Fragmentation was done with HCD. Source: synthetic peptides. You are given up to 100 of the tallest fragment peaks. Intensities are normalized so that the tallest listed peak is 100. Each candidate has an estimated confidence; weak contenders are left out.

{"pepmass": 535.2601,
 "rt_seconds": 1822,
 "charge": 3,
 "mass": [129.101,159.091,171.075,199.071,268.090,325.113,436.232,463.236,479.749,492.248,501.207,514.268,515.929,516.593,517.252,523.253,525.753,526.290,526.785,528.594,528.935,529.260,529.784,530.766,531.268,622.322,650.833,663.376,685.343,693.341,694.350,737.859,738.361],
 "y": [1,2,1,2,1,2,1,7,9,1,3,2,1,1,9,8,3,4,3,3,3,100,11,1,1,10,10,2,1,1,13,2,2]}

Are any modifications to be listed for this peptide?
Modified: yes (carbamidomethylation on C10).

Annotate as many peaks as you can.
436.232 (y6++), 479.749 (y7++), 622.322 (y9++), 650.833 (y10++), 694.350 (y11++), 463.236 (y11+++), 737.859 (y12++), 492.248 (y12+++), 129.101 (y1-H2O+), 685.343 (y11-H2O++), 199.071 (b2-H2O+), 529.260 (prec-H2O+++), 159.091 (imm(W)), 738.361 (y12++ 13C)

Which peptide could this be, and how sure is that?
ESSGWVSWKC[Carbamidomethyl]HLK
Estimated probability: 99%